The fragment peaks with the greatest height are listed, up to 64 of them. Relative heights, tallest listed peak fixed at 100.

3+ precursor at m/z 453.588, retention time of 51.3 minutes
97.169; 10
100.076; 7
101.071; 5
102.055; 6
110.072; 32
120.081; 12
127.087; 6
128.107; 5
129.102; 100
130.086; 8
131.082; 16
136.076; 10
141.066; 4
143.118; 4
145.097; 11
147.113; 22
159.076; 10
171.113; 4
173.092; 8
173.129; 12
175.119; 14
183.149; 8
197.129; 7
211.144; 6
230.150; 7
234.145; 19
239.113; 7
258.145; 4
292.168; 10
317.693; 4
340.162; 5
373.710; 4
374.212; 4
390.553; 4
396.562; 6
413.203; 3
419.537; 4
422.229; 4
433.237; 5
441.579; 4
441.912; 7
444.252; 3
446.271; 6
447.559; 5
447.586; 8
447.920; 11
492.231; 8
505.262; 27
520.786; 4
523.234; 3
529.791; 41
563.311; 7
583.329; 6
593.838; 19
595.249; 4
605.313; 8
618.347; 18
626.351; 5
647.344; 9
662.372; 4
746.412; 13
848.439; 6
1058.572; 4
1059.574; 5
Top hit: ATKPLDKLEESK
Probability: 0.99
Lower-ranked matches: none in contention
Calculated mass: 1357.7453 Da
Intensity explained: 46%
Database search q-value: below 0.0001
Taxon: Drosophila melanogaster
Fragment assignments:
y1: 147.113
y2: 234.145
y4: 492.231
y5: 605.313
y7: 848.439
y9: 1058.572
y9++: 529.791
y10++: 593.838
b2: 173.092
b6: 626.351
b10++: 563.311
y1-H2O: 129.102
y1-NH3: 130.086
y9-H2O++: 520.786
a2: 145.097
p-H2O+++: 447.586
Imm-E: 102.055
p-H2O+++ iso1: 447.920
y9 iso1: 1059.574

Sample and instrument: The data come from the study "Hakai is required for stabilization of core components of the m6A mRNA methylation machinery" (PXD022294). Source organism: Drosophila melanogaster. The digest was prepared with trypsin. The peptide ions were fragmented by HCD; the mass spectrometer was Q Exactive Plus.